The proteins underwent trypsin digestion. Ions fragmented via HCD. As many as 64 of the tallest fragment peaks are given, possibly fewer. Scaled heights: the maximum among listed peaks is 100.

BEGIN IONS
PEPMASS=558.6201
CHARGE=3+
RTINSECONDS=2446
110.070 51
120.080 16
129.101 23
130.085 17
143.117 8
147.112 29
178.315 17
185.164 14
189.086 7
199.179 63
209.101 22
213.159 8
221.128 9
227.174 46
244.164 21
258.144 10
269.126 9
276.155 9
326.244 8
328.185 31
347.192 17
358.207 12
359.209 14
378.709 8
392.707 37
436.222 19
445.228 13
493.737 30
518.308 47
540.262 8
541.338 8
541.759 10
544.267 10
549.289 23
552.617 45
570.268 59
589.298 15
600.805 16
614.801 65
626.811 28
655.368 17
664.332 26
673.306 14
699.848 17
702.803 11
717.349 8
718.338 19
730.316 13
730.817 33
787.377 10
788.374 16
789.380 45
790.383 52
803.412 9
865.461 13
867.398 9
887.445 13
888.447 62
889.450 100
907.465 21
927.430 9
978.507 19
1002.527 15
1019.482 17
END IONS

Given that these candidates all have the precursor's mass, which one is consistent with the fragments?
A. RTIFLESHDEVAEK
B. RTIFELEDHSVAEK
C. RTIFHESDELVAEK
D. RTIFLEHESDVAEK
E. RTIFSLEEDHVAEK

Candidate C.

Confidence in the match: 99%
Peak annotations: 147.11 is y1; 276.16 is y2; 347.19 is y3; 803.41 is y7; 1019.48 is y9; 518.31 is b4; 655.37 is b5; 328.19 is b5(2+); 392.71 is b6(2+); 436.22 is b7(2+); 493.74 is b8(2+); 614.80 is b10(2+); 664.33 is b11(2+); 699.85 is b12(2+); 129.10 is y1-H2O; 130.09 is y1-NH3; 258.14 is y2-H2O; 541.34 is y5-H2O; 570.27 is y10-NH3(2+); 552.62 is prec-H2O(3+); 110.07 is immonium H; 120.08 is immonium F